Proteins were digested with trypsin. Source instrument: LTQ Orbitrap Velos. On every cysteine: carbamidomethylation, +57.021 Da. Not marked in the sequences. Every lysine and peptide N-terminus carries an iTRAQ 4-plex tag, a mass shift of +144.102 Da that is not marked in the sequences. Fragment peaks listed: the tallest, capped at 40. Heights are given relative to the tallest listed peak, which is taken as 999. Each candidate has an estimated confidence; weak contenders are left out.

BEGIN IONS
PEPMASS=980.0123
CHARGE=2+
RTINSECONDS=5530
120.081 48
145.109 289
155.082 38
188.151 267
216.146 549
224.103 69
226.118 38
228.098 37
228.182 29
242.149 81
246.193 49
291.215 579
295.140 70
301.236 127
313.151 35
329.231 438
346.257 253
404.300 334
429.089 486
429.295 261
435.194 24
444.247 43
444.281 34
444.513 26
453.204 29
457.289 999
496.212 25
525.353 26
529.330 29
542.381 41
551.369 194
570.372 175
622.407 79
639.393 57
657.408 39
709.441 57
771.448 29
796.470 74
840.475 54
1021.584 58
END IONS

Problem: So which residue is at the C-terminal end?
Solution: The residue is lysine (K).

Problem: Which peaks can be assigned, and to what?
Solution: y1 at 291.22 | y2 at 404.30 | y3 at 551.37 | y4 at 622.41 | y5 at 709.44 | y6 at 796.47 | y9 at 1021.58 | b1 at 216.15 | b2 at 329.23 | b3 at 457.29 | b4 at 570.37 | b5 at 657.41 | b6 at 771.45 | b5-H2O at 639.39 | b7-H3PO4 at 840.48 | a1 at 188.15 | a2 at 301.24 | a3 at 429.30 | a4 at 542.38 | internal PG at 155.08 | internal PGA at 226.12 | internal LQ at 242.15 | internal PGAS at 313.15 | immonium F at 120.08 | cleaved tag at 145.11

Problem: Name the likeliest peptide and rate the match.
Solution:
#1 ALQLSNS[Phospho]PGASSAFLK - 99%

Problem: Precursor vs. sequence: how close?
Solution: Since the calculated m/z is 980.0132, the error works out to -0.9 ppm.

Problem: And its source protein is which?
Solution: A-kinase anchor protein 13 (AKAP13, Q12802), residues 977 to 992.

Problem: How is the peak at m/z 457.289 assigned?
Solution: m/z 457.289 represents b3, namely the first 3 residues (ALQ), charge 1+.